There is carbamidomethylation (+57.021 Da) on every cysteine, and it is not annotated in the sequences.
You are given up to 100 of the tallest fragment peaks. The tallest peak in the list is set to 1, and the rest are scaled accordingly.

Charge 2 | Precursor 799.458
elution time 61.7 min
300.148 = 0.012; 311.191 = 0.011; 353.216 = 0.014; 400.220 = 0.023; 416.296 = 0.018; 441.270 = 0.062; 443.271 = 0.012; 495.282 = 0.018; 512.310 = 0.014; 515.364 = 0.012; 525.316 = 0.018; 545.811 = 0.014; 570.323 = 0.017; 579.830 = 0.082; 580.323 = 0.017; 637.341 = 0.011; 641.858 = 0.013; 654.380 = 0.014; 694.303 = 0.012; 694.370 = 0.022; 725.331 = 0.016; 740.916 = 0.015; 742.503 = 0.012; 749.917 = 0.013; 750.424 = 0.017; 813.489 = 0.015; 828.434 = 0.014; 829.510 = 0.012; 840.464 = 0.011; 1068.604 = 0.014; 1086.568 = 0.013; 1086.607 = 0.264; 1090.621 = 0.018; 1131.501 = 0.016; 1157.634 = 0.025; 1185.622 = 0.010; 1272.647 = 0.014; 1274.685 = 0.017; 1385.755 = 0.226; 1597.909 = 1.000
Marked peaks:
y3	416.296
b4	441.270
y9^2	495.282
b5	512.310
y4	515.364
y11-H2O^2	570.323
y14-H2O^2	740.916
y7	742.503
y14^2	749.917
y14^2 iso1	750.424
y8	829.510
y10-H2O	1068.604
y10	1086.607
y11	1157.634
y13	1385.755
precursor	1597.909
Proposed peptide: VLIDAPCSGLGVLKR
Certainty: confident, 99%
Explained intensity: 81% | Bonds covered: 9 of 14 | Neutral mass: 1596.901 Da | Order not fixed by the main ion series: I3-D4, G9-G11, L13-R15

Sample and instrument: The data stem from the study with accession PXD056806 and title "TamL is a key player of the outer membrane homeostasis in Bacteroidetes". This one is from Flavobacterium johnsoniae. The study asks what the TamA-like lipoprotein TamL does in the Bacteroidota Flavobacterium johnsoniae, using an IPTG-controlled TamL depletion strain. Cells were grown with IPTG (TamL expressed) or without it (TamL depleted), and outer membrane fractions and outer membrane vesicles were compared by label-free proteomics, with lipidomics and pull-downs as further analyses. Sample details: medium: CYE medium. Proteolysis: trypsin. Mass spectrometer used: timsTOF Pro.